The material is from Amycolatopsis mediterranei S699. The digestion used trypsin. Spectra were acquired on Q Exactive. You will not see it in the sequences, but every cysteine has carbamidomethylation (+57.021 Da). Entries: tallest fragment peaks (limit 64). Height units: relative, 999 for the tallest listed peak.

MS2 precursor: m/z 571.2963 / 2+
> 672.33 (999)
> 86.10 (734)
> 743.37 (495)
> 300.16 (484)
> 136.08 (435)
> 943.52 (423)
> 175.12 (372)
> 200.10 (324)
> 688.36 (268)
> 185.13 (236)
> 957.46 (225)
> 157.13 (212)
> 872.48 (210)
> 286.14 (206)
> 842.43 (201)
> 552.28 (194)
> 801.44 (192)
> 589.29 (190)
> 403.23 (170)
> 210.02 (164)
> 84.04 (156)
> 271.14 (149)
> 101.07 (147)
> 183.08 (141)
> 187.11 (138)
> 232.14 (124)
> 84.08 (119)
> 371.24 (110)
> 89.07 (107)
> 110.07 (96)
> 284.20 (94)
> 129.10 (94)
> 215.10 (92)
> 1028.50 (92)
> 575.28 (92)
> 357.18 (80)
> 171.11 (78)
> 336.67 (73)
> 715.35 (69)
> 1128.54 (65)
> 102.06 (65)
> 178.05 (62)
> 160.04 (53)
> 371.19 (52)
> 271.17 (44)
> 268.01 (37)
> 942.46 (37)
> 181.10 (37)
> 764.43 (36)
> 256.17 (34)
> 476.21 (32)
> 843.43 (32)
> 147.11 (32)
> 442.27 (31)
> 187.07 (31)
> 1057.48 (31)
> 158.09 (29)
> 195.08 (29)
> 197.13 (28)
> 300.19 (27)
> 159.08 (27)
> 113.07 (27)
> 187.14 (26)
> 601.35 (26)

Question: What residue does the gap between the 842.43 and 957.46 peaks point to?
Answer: A difference of 115.03 is observed; it matches aspartate (D), residue mass 115.03.

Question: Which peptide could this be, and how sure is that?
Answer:
1) LADVAPGDLDR, secure

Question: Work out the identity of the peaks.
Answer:
- y1, 175.12
- y3, 403.23
- y5, 575.28
- y6, 672.33
- y6++, 336.67
- y7, 743.37
- y8, 842.43
- y9, 957.46
- y10, 1028.50
- b2, 185.13
- b3, 300.16
- y1-NH3, 158.09
- a2, 157.13
- internal AD-CO, 159.08
- internal VA, 171.11
- internal AD, 187.07
- internal DV-CO, 187.11
- internal DV, 215.10
- internal ADV, 286.14
- internal ADVA, 357.18
- immonium L/I, 86.10
Further peaks fit a co-eluting peptide: AQAALVLEDGR [z=2] - b2 200.10, y2 232.14, b3 271.14, y4 476.21, y5 589.29, y6 688.36, y7 801.44, y8 872.48, y9 943.52